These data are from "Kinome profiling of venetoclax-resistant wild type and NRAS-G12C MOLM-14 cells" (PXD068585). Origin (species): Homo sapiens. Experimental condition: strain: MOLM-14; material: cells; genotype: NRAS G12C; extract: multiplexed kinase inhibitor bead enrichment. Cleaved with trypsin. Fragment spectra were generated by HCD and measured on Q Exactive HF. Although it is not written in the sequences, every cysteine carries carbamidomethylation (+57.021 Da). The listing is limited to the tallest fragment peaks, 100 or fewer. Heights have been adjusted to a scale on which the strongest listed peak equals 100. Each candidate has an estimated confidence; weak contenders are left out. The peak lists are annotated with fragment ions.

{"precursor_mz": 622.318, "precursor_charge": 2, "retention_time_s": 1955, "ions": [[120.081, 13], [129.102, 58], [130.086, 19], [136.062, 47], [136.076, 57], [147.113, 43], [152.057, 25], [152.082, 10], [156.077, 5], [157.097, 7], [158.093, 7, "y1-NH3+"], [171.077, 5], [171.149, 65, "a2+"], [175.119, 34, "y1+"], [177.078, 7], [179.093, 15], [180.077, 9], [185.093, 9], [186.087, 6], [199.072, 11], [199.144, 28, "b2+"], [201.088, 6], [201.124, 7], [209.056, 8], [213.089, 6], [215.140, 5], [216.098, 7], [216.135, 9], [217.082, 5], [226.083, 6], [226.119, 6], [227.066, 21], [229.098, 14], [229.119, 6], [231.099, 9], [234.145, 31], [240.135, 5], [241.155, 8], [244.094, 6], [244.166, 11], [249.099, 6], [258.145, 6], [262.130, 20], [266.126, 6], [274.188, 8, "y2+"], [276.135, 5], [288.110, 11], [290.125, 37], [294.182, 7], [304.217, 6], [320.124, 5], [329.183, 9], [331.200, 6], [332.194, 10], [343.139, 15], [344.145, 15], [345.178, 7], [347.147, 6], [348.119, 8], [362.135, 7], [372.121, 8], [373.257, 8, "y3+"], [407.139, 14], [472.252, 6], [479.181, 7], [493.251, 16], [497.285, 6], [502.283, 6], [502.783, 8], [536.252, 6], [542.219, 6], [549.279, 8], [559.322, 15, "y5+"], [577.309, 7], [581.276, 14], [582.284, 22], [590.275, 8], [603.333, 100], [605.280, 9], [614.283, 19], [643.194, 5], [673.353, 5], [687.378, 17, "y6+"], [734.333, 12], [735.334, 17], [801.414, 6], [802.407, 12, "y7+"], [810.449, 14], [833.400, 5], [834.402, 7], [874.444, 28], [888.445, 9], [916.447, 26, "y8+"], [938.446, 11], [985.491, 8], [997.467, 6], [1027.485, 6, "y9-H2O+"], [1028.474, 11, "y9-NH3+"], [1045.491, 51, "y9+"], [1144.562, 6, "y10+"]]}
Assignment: VVENDQGEVVR (confidence 99%)
PTMs: none
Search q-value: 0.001
Precursor neutral mass: 1242.621 Da
Peptide ends: one end was not made by the enzyme
Residues whose order the peaks leave open: G7-E8